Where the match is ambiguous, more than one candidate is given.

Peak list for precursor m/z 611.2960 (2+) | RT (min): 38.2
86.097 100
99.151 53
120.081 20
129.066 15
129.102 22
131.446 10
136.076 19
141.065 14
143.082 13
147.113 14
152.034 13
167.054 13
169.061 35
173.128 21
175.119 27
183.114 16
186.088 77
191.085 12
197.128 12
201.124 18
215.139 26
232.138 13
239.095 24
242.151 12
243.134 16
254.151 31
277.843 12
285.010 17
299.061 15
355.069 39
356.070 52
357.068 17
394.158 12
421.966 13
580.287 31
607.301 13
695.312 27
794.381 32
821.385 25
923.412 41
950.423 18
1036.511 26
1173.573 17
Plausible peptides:
- GQIEVDQNYR, probability 0.99
PTMs: none
Chemical formula: C51H80N16O19
Error: -0.9 ppm
Matched intensity: 36%
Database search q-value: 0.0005
Assigned peaks: [(175.119, "y1"), (580.287, "y4"), (695.312, "y5"), (794.381, "y6"), (1036.511, "y8"), (186.088, "b2"), (169.061, "b2-NH3"), (86.097, "immonium L/I"), (136.076, "immonium Y")]

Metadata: Digestion: trypsin. Precursor fragmentation: HCD.